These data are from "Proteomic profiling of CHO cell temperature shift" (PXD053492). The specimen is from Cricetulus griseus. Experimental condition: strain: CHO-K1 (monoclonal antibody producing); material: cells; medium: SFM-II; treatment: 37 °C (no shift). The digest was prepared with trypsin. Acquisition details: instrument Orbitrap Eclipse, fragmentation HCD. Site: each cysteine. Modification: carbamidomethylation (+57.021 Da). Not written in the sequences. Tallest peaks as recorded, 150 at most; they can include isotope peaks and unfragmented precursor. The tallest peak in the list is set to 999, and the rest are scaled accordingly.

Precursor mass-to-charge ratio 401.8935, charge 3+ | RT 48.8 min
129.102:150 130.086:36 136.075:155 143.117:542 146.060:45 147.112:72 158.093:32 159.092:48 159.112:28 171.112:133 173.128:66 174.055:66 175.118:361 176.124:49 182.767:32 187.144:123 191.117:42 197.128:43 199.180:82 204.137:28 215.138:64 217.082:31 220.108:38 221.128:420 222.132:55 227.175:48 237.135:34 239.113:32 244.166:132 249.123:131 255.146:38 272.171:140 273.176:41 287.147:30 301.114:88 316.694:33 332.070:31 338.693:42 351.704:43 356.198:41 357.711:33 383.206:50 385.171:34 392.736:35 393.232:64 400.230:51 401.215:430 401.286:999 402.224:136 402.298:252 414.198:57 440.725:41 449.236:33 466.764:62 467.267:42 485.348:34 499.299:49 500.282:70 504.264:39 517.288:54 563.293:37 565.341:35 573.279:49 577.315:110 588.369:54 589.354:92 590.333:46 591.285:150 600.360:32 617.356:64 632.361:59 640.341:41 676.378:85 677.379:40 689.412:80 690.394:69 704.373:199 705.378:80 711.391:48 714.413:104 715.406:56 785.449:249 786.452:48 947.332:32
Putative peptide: AVTFANDLKPK
Conf.: very high
Not ruled out: none close
Precursor mass error: -6.0 ppm | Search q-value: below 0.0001 | From protein: IKBKB interacting protein (Ikbip, A0A8C2QIP6) | Species: Cricetulus griseus | Observed mass: 1202.659 Da
Annotation: [(129.10, "y1-H2O"), (130.09, "y1-NH3"), (143.12, "a2"), (147.11, "y1"), (171.11, "b2"), (244.17, "y2"), (301.11, "int AND"), (357.71, "y6^2+"), (393.23, "y7^2+"), (414.20, "int ANDL"), (466.76, "y8^2+"), (467.27, "y8^2+ isotope"), (485.35, "y4"), (517.29, "y9^2+"), (714.41, "y6"), (785.45, "y7"), (786.45, "y7 isotope")]